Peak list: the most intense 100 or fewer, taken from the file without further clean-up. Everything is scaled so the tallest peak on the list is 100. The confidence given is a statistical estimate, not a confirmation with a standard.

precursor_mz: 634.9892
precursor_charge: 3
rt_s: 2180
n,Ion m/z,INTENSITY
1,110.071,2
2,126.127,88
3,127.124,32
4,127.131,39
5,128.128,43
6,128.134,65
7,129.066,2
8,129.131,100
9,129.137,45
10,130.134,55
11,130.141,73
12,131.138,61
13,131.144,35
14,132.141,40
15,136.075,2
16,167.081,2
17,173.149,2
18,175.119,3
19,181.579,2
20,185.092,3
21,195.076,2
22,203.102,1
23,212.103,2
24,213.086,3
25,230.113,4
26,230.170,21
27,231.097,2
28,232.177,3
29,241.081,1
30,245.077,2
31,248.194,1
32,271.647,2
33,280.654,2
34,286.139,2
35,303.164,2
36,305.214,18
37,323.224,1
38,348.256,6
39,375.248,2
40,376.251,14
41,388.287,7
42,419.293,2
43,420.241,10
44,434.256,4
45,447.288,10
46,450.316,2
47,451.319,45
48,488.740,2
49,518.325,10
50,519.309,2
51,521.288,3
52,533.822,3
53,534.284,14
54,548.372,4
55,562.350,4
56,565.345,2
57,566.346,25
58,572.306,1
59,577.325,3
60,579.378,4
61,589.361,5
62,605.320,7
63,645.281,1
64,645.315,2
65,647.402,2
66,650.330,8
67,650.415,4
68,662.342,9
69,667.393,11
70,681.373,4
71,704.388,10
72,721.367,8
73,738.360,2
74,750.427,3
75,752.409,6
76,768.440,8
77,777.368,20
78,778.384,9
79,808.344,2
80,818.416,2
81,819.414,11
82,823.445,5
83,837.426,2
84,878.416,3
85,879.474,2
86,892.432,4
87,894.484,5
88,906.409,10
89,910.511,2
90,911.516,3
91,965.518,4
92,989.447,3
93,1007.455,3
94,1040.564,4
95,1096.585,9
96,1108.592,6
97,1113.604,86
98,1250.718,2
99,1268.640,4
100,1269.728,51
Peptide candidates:
1. (+304.21)-DNAGDETQTTDK(+304.21) (99%)
Elemental formula: C65[13C]14H129N17[15N]4O32
Explained intensity: 68%
Bond coverage: 11 of 11
Protein's organism: Mus musculus
Neutral mass: 1901.946 Da
Order taken from the database: none
Fragment matches:
  129.13 reporter ion
  126.13 reporter ion
  130.14 reporter ion
  128.13 reporter ion
  131.14 reporter ion
  130.13 reporter ion
  451.32 y1
  129.14 reporter ion
  128.13 reporter ion
  132.14 reporter ion
  127.13 reporter ion
  131.14 reporter ion
  127.12 reporter ion
  566.35 y2
  777.37 b5
  305.21 intact tag
  534.28 b2
  667.39 y3
  906.41 b6
  420.24 b1
  662.34 b4
  768.44 y4
  605.32 b3
  989.45 b7-H2O
  577.33 a3
  878.42 a6
  750.43 y4-H2O
  1007.46 b7
  645.32 b4-NH3
  879.47 y5-NH3
Probable second peptide in the scan: (+304.21)-ESEAGNTEEAQK(+304.21) (3+), giving b2 521.29, y2 579.38, b3 650.33, y3 650.42, b4 721.37, b5 778.38, b6 892.43

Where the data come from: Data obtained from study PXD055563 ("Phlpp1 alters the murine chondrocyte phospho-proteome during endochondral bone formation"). This sample is of Mus musculus origin. Proteolysis was carried out with trypsin. Spectra were acquired on Orbitrap Fusion Lumos.